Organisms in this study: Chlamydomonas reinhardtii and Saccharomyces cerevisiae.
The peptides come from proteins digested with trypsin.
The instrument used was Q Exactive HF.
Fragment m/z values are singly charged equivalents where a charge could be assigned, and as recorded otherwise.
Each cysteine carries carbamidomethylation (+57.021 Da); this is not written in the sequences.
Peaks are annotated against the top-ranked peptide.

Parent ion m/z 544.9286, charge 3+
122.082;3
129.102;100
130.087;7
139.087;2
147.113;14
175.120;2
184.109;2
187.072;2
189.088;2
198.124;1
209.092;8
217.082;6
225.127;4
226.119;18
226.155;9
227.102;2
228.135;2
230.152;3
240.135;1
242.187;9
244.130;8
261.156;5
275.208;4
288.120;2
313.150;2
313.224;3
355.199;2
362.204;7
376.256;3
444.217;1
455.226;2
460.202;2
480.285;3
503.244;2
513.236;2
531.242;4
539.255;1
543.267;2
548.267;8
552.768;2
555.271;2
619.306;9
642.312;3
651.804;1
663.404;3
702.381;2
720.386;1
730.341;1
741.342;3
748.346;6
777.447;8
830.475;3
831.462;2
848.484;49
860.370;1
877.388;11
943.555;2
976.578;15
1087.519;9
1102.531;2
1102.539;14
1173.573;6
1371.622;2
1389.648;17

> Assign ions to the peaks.
y(1) +K = 147.113, y(2) +N = 261.156, y(3) +T = 362.204, y(5) +GE = 548.267, y(6) +A = 619.306, y(7) +E = 748.346, y(8) +E = 877.388, y(9)(2+) +K = 503.244, y(10) +P = 1102.539, y(11) +A = 1173.573, y(12)(2+) +E = 651.804, y(13) +S = 1389.648, b(2) +DK = 244.130, b(4) +SE = 460.202, b(5) +A = 531.242, b(10)(2+) = 543.267, y(1)-18 = 129.102, y(1)-17 = 130.087, y(7)-18 = 730.341, y(8)-17 = 860.370, y(13)-18 = 1371.622, b(2)-18 = 226.119, b(2)-17 = 227.102, b(3)-18 = 313.150, b(5)-18 = 513.236, p-17(3+) = 539.255, int. SEA = 288.120, int. PKE = 355.199

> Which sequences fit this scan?
* DKSEAPKEEAGETNK (99%)

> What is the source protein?
Heat shock protein 42 (HSP42, Q12329, Saccharomyces cerevisiae), residues 180 to 194.

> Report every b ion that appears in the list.
b2, b4, b5 and b10.

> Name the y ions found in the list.
y1, y2, y3, y5, y6, y7, y8, y9, y10, y11, y12 and y13.